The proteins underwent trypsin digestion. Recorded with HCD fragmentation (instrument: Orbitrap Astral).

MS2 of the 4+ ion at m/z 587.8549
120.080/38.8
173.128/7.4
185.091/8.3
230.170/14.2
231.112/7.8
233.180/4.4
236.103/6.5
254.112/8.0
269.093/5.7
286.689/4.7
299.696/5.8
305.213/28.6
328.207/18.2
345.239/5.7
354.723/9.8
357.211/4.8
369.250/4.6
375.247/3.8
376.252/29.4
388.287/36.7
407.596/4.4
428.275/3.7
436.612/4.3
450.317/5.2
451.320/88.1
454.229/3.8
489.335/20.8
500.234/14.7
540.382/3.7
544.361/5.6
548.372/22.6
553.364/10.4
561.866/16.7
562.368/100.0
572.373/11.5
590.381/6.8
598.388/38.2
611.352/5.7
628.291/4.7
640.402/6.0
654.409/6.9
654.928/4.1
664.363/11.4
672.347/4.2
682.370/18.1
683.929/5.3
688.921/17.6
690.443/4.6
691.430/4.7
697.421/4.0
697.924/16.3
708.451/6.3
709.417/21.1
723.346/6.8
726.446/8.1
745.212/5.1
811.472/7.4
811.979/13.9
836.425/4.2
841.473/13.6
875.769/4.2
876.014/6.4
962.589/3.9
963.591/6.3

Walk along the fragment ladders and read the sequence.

Neutral mass 2347.390 Da (precursor m/z 587.8549, 4+).

Series: y; read from: C-terminus; start: water plus a proton (19.018):
y1 451.320: +432.302 = K(+304.21)
y2 598.388: +147.068 = F
y3 726.446: +128.058 = Q
y4 841.473: +115.027 = D
Whole peptide (MH+) minus the last y ion: 1506.92 = a gap, not read here

From a start of one proton (1.007), the b ions read from the N-terminal end:
b1 376.252: +375.245 = A with the terminal +304.21
b2 489.335: +113.083 = L/I
b3 590.381: +101.046 = T
b4 691.430: +101.049 = T

Joining the ladders at b 691.430 and y 841.473: 816.50 = a gap, not read here

Combined: [TMTpro]-ALTT[816.50 Da]DQFK[TMTpro]. These steps give only the mass of each gap. Each L may be isoleucine.

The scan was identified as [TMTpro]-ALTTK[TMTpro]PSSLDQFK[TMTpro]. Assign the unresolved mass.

816.50 Da is K[TMTpro]PSSL, whose residues add up to 816.503.
Calculated mass 2347.393 Da; observed 2347.390 Da.

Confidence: 99%
Peaks accounted for: 120.080 [F immonium], 185.091 [int. PS], 299.696 [y2²⁺], 305.213 [tag ion], 376.252 [b1], 451.320 [y1], 489.335 [b2], 500.234 [int. PSSLD], 553.364 [b5-H2O²⁺], 562.368 [b5²⁺], 572.373 [b3-H2O], 590.381 [b3], 598.388 [y2], 628.291 [int. PSSLDQ], 654.409 [b7²⁺], 688.921 [b8-H2O²⁺], 691.430 [b4], 697.924 [b8²⁺], 709.417 [y3-NH3], 726.446 [y3], 811.979 [b10²⁺], 841.473 [y4], 876.014 [b11²⁺]